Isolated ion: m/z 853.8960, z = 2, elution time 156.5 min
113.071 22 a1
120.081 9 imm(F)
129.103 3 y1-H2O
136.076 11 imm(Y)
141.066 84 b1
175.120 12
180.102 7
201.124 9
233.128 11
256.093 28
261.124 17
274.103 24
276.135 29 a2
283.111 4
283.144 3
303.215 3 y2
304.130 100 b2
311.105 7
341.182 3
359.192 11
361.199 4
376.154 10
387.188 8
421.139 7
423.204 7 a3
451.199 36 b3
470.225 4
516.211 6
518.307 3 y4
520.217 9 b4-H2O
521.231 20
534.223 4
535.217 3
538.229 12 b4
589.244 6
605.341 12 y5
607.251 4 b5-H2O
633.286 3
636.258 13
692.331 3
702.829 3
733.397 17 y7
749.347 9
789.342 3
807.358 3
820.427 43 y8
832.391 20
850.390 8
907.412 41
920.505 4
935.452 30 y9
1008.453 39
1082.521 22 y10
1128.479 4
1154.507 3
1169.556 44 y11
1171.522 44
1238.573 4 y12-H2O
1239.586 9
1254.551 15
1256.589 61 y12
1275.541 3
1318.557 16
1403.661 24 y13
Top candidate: (carb)-PYFSSFDSGASTNRK
Reliability: secure, 99%
PTMs: carbamylation on the N-terminus
Explained intensity: 57%
Protein's organism: Homo sapiens
Order not fixed by the main ion series: G9-A10, T12-N13, R14-K15

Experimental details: Organism of origin: Homo sapiens. The sample: strain: HEK293T; material: cells; method: Q Exactive, data-dependent MS/MS. Digestion was done with trypsin. Ion dissociation was performed by HCD.